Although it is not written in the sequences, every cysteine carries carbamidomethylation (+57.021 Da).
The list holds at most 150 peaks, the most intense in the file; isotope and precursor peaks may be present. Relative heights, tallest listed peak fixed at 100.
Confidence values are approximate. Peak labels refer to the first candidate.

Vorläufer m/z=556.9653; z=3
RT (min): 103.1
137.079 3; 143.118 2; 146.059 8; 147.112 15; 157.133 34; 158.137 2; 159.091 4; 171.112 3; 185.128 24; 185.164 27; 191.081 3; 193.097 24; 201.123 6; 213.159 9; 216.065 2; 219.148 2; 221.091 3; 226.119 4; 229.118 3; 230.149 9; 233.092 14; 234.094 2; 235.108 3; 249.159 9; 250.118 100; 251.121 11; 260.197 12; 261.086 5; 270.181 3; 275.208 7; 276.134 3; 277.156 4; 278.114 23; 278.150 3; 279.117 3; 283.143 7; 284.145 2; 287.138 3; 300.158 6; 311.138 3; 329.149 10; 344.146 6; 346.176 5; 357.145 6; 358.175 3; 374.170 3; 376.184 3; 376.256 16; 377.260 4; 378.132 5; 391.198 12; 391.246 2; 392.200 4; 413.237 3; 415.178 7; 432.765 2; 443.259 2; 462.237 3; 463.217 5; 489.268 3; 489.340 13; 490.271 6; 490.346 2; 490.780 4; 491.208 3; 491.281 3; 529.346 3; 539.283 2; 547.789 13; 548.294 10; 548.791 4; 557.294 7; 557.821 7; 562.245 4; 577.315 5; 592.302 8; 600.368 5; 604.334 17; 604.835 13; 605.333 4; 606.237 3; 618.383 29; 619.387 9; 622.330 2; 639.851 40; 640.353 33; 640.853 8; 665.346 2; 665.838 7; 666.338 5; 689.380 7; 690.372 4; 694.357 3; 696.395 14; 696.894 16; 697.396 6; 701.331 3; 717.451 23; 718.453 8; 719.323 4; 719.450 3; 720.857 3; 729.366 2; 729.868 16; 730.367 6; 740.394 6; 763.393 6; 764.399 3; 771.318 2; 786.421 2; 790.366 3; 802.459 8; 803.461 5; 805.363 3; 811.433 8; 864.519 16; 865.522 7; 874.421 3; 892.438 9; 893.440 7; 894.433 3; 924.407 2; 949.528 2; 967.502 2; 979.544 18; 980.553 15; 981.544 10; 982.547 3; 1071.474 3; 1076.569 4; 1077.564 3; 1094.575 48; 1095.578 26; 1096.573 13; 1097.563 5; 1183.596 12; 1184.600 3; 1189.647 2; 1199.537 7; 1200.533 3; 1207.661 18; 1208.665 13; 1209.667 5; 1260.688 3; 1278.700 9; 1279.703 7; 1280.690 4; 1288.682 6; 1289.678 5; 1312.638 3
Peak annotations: y1 +K (147.112); y2 +K (275.208); y3 +T (376.256); y4 +I (489.340); y5 +E (618.383); y6 +V (717.451); y7 +F (864.519); y7^2 (432.765); y8 +D (979.544); y8^2 (490.271); y9 +D (1094.575); y9^2 (547.789); y10 +L (1207.661); y10^2 (604.334); y11 +A (1278.700); y11^2 (639.851); y12^2 +I (696.395); b2 +NY (278.114); b3 +I (391.198); b4 +A (462.237); y5-18 (600.368); y9-18 (1076.569); y9-17^2 (539.283); y10-18 (1189.647); y11-18 (1260.688); b2-17 (261.086); b3-17 (374.170); a2 (250.118); IA-28 internal (157.133); IA internal (185.128); LD-28 internal (201.123); LD internal (229.118); TK internal (230.149); YI-28 internal (249.159); YI internal (277.156); LDD internal (344.146); FVE-18 internal (358.175); FVE internal (376.184); DDF internal (378.132); IALD internal (413.237); FVEI internal (489.268); IA-28 internal+i (158.137); a2+i (251.121); b2+i (279.117); y3+i (377.260); b3+i (392.200); y4+i (490.346); y9^2+i (548.294); y9^2+2i (548.791); y10^2+i (604.835); y10^2+2i (605.333); y5+i (619.387); y11^2+i (640.353); y11^2+2i (640.853); y12^2+i (696.894); y12^2+2i (697.396); y6+i (718.453); y6+2i (719.450); y7+i (865.522); y8+i (980.553); y9-18+i (1077.564); y9+i (1095.578); y9+2i (1096.573); y10+i (1208.665); y10+2i (1209.667); y11+i (1279.703)
Best match: NYIALDDFVEITKK
Certainty: 99%
Modifications: none; Mass error: -1.8 ppm; Explained intensity: 65%; Bonds covered: 12 of 13; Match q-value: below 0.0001; Measured neutral mass: 1667.874 Da; Residues the ladder does not order: N1-Y2

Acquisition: The biological source of the sample is Homo sapiens. Sample conditions: material: retinal pigment epithelium, organelle-enriched fraction; clinical group: no AMD (Minnesota Grading System stage 1). The digesting enzyme was trypsin. Measurements were performed with Orbitrap Fusion Lumos as the instrument.